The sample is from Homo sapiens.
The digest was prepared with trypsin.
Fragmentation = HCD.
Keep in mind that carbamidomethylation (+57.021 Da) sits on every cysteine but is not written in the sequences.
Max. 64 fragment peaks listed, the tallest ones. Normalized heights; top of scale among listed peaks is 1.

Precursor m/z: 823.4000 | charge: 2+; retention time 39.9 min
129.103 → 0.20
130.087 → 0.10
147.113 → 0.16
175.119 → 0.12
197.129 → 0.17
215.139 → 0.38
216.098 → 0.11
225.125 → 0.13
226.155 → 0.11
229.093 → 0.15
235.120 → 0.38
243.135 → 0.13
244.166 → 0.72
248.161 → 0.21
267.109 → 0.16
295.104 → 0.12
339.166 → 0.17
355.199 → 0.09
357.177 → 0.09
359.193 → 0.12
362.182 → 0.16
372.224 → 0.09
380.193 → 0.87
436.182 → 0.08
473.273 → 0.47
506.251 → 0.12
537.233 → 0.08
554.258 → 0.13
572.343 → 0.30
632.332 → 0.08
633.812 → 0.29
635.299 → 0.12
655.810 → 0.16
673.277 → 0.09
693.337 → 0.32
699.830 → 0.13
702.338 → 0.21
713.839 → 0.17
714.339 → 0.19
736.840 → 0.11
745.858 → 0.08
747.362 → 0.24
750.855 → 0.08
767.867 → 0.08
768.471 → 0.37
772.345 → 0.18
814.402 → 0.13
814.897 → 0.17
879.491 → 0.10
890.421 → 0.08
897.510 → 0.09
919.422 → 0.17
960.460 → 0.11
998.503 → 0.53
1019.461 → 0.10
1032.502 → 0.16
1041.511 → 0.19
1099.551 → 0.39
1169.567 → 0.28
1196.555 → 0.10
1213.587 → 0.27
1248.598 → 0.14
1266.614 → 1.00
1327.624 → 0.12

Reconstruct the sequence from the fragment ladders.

Precursor m/z 823.4000, charge 2+, neutral mass 1644.785 Da.

Start at 19.018 (water plus a proton) and follow the y series from the C-terminus:
y1 147.113: +128.095 = K
y2 248.161: +101.048 = T
y4 506.251: +258.090 = perhaps E + E
y5 635.299: +129.048 = E
y6 772.345: +137.046 = H
y7 919.422: +147.077 = F
y8 1032.502: +113.080 = L/I
y9 1169.567: +137.065 = H
y10 1266.614: +97.047 = P
Mass difference, last y ion to MH+: 379.18 = a stretch that the mass alone does not identify

b ladder as read from the N-terminus, with a proton (1.007) as the base:
b2 243.135: +242.128 = a gap that fits E + L/I, or K + N (order open)
b3 380.193: +137.058 = H

So far the sequence reads [242.128 Da]HPHLFHE[258.090 Da]TK, with masses in place of the unread parts. Each L may be isoleucine.

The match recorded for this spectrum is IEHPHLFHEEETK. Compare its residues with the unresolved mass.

242.128: IE, 242.127 by calculation
258.090: EE, 258.085 by calculation
Calculated mass 1644.790 Da; observed 1644.785 Da.

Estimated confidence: 99%
Fragment ions: 129.103 -> y(1)-H2O, 130.087 -> y(1)-NH3, 147.113 -> y(1), 215.139 -> a(2), 225.125 -> b(2)-H2O, 235.120 -> internal-HP, 243.135 -> b(2), 248.161 -> y(2), 267.109 -> internal-EH, 355.199 -> b(6)-H2O^2+, 359.193 -> y(3)-H2O, 362.182 -> b(3)-H2O, 380.193 -> b(3), 506.251 -> y(4), 632.332 -> internal-PHLFH, 633.812 -> y(10)^2+, 635.299 -> y(5), 693.337 -> y(11)-H2O^2+, 699.830 -> b(11)^2+, 702.338 -> y(11)^2+, 772.345 -> y(6), 814.402 -> prec-H2O^2+, 814.897 -> prec-NH3^2+, 919.422 -> y(7), 1032.502 -> y(8), 1169.567 -> y(9), 1248.598 -> y(10)-H2O, 1266.614 -> y(10)